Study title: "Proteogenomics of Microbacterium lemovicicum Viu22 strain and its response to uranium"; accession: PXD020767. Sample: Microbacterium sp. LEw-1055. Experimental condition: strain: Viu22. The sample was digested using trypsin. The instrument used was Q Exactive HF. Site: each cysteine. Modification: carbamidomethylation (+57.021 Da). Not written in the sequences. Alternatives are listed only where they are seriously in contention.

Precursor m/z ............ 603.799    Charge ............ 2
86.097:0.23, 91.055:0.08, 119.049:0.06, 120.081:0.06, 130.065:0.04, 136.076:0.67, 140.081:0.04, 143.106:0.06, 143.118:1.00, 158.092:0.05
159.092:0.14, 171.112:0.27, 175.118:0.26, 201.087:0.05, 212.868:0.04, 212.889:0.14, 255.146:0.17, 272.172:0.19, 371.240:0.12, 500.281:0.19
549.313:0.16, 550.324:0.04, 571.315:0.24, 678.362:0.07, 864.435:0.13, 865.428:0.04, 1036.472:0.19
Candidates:
- AVGDWEFNLR (prob. 0.99)
Explained intensity: 53% | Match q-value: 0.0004 | Measured neutral mass: 1205.583 Da
Peak identities:
86.097  imm L/I
120.081  imm F
143.118  a2
158.092  y1-NH3
159.092  imm W
171.112  b2
175.118  y1
549.313  y4
864.435  y6
1036.472  y8